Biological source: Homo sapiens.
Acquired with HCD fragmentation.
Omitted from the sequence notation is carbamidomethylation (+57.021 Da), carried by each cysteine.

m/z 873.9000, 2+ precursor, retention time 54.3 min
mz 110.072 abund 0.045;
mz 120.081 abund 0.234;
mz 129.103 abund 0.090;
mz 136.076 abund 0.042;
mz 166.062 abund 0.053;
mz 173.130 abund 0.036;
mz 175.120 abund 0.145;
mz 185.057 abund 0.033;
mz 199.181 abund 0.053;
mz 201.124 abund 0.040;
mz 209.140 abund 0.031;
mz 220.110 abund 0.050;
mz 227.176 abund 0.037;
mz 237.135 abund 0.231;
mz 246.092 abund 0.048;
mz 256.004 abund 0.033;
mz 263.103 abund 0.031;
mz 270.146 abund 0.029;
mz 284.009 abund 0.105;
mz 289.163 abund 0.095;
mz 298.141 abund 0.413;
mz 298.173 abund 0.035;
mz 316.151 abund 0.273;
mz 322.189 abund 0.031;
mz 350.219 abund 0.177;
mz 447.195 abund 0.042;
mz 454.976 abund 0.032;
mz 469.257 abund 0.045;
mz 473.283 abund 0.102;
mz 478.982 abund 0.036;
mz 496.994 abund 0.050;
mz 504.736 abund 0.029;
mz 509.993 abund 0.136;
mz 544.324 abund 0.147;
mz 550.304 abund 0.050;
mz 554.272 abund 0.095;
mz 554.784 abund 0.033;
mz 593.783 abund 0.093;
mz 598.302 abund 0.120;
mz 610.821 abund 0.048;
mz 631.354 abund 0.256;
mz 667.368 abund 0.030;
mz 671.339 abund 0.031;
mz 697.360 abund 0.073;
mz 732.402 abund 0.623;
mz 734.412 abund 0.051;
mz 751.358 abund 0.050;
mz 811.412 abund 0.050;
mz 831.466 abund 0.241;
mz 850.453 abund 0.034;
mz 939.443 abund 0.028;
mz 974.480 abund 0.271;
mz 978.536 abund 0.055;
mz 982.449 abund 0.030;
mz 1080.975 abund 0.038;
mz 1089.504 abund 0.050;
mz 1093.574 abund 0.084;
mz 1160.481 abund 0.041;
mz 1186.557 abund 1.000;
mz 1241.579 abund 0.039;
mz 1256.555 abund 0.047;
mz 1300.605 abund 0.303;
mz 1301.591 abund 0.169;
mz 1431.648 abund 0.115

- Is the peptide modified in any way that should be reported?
  No modifications to list.

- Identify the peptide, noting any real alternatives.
  DSIMNPDYNVEFFR
ID confidence: confident, 99%

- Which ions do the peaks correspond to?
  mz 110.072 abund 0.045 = unknown;
mz 120.081 abund 0.234 = immonium F;
mz 129.103 abund 0.090 = unknown;
mz 136.076 abund 0.042 = immonium Y;
mz 166.062 abund 0.053 = unknown;
mz 173.130 abund 0.036 = internal SI-CO;
mz 175.120 abund 0.145 = y1;
mz 185.057 abund 0.033 = b2-H2O;
mz 199.181 abund 0.053 = unknown;
mz 201.124 abund 0.040 = internal SI;
mz 209.140 abund 0.031 = unknown;
mz 220.110 abund 0.050 = unknown;
mz 227.176 abund 0.037 = unknown;
mz 237.135 abund 0.231 = unknown;
mz 246.092 abund 0.048 = internal MN;
mz 256.004 abund 0.033 = unknown;
mz 263.103 abund 0.031 = unknown;
mz 270.146 abund 0.029 = unknown;
mz 284.009 abund 0.105 = unknown;
mz 289.163 abund 0.095 = unknown;
mz 298.141 abund 0.413 = b3-H2O;
mz 298.173 abund 0.035 = unknown;
mz 316.151 abund 0.273 = b3;
mz 322.189 abund 0.031 = y2;
mz 350.219 abund 0.177 = unknown;
mz 447.195 abund 0.042 = b4;
mz 454.976 abund 0.032 = unknown;
mz 469.257 abund 0.045 = y3;
mz 473.283 abund 0.102 = unknown;
mz 478.982 abund 0.036 = unknown;
mz 496.994 abund 0.050 = unknown;
mz 504.736 abund 0.029 = unknown;
mz 509.993 abund 0.136 = unknown;
mz 544.324 abund 0.147 = unknown;
mz 550.304 abund 0.050 = unknown;
mz 554.272 abund 0.095 = unknown;
mz 554.784 abund 0.033 = unknown;
mz 593.783 abund 0.093 = y9++;
mz 598.302 abund 0.120 = y4;
mz 610.821 abund 0.048 = unknown;
mz 631.354 abund 0.256 = unknown;
mz 667.368 abund 0.030 = unknown;
mz 671.339 abund 0.031 = unknown;
mz 697.360 abund 0.073 = unknown;
mz 732.402 abund 0.623 = unknown;
mz 734.412 abund 0.051 = unknown;
mz 751.358 abund 0.050 = unknown;
mz 811.412 abund 0.050 = y6;
mz 831.466 abund 0.241 = unknown;
mz 850.453 abund 0.034 = unknown;
mz 939.443 abund 0.028 = unknown;
mz 974.480 abund 0.271 = y7;
mz 978.536 abund 0.055 = unknown;
mz 982.449 abund 0.030 = unknown;
mz 1080.975 abund 0.038 = unknown;
mz 1089.504 abund 0.050 = y8;
mz 1093.574 abund 0.084 = unknown;
mz 1160.481 abund 0.041 = unknown;
mz 1186.557 abund 1.000 = y9;
mz 1241.579 abund 0.039 = unknown;
mz 1256.555 abund 0.047 = unknown;
mz 1300.605 abund 0.303 = y10;
mz 1301.591 abund 0.169 = unknown;
mz 1431.648 abund 0.115 = y11